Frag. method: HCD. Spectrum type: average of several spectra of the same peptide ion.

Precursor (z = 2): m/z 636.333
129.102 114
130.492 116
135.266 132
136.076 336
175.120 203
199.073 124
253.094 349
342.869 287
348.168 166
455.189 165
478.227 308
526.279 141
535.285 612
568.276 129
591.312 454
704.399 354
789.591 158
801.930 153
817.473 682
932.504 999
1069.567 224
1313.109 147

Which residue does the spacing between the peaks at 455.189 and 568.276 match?
The match is leucine or isoleucine (L/I): gap 113.087, residue mass 113.084.

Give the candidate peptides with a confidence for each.
TTHDLILSSER - confident, 99%

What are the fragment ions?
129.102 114 ?
130.492 116 ?
135.266 132 ?
136.076 336 ?
175.120 203 y1
199.073 124 ?
253.094 349 HD internal
342.869 287 ?
348.168 166 ?
455.189 165 b4
478.227 308 y4
526.279 141 y9-H2O++
535.285 612 y9++
568.276 129 b5
591.312 454 y5
704.399 354 y6
789.591 158 ?
801.930 153 ?
817.473 682 y7
932.504 999 y8
1069.567 224 y9
1313.109 147 ?

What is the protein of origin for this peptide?
Desmocollin-1 (DSC1, Q08554), residues 79 to 89.

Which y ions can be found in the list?
y1, y4, y5, y6, y7, y8 and y9.